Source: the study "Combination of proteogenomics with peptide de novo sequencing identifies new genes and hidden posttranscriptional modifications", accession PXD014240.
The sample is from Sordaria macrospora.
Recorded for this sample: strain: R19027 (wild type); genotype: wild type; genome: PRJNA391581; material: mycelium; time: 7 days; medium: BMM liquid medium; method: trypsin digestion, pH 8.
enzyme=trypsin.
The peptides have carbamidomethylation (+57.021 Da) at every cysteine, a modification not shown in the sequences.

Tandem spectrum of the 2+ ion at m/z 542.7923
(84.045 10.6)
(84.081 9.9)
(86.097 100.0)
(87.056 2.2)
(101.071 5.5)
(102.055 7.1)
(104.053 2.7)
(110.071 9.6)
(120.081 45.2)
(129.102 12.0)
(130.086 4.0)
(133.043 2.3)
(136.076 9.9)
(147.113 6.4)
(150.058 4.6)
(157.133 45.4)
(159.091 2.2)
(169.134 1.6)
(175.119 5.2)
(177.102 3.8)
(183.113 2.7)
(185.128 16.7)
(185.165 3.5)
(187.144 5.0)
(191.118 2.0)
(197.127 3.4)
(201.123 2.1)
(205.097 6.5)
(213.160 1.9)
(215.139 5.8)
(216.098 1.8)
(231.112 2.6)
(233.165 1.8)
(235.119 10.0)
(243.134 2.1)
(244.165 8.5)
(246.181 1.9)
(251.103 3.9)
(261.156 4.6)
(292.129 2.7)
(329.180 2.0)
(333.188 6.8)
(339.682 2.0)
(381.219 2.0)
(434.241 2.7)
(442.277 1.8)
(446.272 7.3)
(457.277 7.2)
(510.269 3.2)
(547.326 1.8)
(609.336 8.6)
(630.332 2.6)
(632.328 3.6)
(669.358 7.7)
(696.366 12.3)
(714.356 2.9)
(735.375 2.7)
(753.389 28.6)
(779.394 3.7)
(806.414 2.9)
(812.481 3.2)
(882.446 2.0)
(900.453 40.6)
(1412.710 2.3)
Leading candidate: AIFGSYLASR
Assignment confidence: very high
Modifications: none | Elemental formula: C50H77N13O14 | Monoisotopic mass: 1083.5713 Da | Mass error: -1.1 ppm | Intensity explained: 65% | Bonds covered: 7 of 9 | From protein: NAD-specific glutamate dehydrogenase (SMACR_01896, A0A8S8ZTD9) | Neutral mass: 1083.570 Da
What each peak is:
ion	m/z
y1	175.119
y3	333.188
y4	446.272
y5	609.336
y6	696.366
y7	753.389
y8	900.453
b2	185.128
y6-H2O(2+)	339.682
y7-H2O	735.375
y8-H2O	882.446
a2	157.133
internal-FG-CO	177.102
internal-FG	205.097
internal-SY	251.103
internal-FGS	292.129
L/I immonium	86.097
F immonium	120.081
Y immonium	136.076